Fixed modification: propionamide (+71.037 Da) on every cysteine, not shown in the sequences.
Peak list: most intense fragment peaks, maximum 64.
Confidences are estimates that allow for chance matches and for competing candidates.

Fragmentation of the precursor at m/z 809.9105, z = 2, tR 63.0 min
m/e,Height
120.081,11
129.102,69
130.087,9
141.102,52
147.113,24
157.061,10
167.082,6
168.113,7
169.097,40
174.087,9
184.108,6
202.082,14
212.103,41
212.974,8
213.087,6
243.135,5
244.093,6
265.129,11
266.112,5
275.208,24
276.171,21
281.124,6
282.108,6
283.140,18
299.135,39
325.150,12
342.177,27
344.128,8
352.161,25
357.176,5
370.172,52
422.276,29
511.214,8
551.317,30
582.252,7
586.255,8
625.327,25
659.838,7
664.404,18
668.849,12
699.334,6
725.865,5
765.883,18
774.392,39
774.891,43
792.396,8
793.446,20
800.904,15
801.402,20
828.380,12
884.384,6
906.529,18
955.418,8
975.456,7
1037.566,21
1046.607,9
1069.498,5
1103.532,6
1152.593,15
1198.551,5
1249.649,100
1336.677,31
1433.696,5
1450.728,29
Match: APNSPDMLEIEFKK (confidence 99%)
PTMs: none; Formula: C72H115N17O23S; Mass error: -0.5 ppm; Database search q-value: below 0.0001; Species: Bos taurus; Observed mass: 1617.806 Da; Residues whose order the peaks leave open: none
Peak assignments:
120.081 F immonium
129.102 y1-H2O
130.087 y1-NH3
141.102 a2
147.113 y1
169.097 b2
174.087 int. NS-CO
184.108 int. PN-CO
202.082 int. NS
212.103 int. PN
213.087 int. PD
243.135 int. LE
265.129 b3-H2O
266.112 b3-NH3
275.208 y2
276.171 int. FK
281.124 int. PNS-H2O
283.140 b3
299.135 int. PNS
342.177 a4
344.128 int. PDM
352.161 b4-H2O
370.172 b4
422.276 y3
511.214 int. PNSPD
551.317 y4
582.252 b6
586.255 int. PDMLE
625.327 y10^2
659.838 y11-H2O^2
664.404 y5
668.849 y11^2
699.334 int. PDMLEI
725.865 y12^2
765.883 y13-NH3^2
774.392 y13^2
774.891 y13^2 iso1
793.446 y6
800.904 precursor-H2O^2
801.402 precursor-NH3^2
906.529 y7
955.418 b9
1037.566 y8
1152.593 y9
1249.649 y10
1336.677 y11
1433.696 y12-NH3
1450.728 y12

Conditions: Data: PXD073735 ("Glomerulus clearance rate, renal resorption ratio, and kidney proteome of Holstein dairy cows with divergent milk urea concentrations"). Species of origin: Bos taurus. Conditions of this sample: strain: German Holstein; material: kidney cortex and medulla; medium: total mixed ration, 15% crude protein. Protease: trypsin. Data acquired on Q Exactive HF.